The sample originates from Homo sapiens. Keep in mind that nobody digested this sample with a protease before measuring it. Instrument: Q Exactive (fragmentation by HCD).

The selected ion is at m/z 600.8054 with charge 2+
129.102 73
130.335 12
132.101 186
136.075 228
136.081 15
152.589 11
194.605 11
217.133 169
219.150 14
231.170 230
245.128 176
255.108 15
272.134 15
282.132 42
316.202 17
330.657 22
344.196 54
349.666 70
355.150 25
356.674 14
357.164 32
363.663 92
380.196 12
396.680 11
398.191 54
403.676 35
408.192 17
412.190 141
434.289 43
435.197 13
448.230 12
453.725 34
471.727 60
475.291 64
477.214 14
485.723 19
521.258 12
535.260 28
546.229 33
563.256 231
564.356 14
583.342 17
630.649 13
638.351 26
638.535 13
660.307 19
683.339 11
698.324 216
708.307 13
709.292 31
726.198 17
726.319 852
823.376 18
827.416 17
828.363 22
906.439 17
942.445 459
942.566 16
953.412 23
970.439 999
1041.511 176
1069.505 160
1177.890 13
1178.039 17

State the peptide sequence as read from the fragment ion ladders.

The precursor, m/z 600.8054 with charge state 2+, has neutral mass 1199.596 Da.

y fragments, read from the C-terminus, starting with one water and one proton (19.018):
y1 132.101: +113.083 = L/I
y2 231.170: +99.069 = V
y4 475.291: +244.121 = a gap that may be F + P, or L/I + M (this step gives no order)
y5 638.351: +163.060 = Y
From the last y ion to the whole peptide (MH+): 562.25 = a stretch that the mass alone does not identify

In the b series, reading runs from the N-terminus and begins at a proton (1.007):
b2 272.134: +271.127 = a gap that may be D + R (this step gives no order)
b3 435.197: +163.063 = Y
b4 563.256: +128.059 = Q
b5 726.319: +163.063 = Y
b6 823.376: +97.057 = P
b7 970.439: +147.063 = F
b8 1069.505: +99.066 = V
Going from the last b ion to the whole peptide (MH+ minus water): 113.09 = L/I

Putting the steps together: <gap 271.127>YQYPFVL. This is not a full sequence. L stands for leucine or isoleucine, which have the same mass.

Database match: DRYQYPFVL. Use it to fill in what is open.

DR weighs 271.128, for the gap of 271.127.
The whole peptide comes to 1199.598 Da, against 1199.596 measured.

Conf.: very strong, 99%
Annotated peaks: 970.439 = b7; 726.319 = b5; 942.445 = a7; 563.256 = b4; 231.170 = y2; 136.075 = Y immonium; 698.324 = a5; 132.101 = y1; 1041.511 = a8; 245.128 = int. PF; 217.133 = int. PF-CO; 1069.505 = b8; 412.190 = b6++; 363.663 = b5++; 475.291 = y4; 344.196 = int. PFV; 282.132 = b4++; 403.676 = b6-NH3++; 546.229 = b4-NH3; 709.292 = b5-NH3; 535.260 = b8++; 638.351 = y5; 355.150 = b5-NH3++; 953.412 = b7-NH3; 485.723 = b7++; 823.376 = b6; 408.192 = int. YPF; 272.134 = b2; 255.108 = b2-NH3; 477.214 = b7-NH3++; 708.307 = b5-H2O; 435.197 = b3; 448.230 = int. RYQ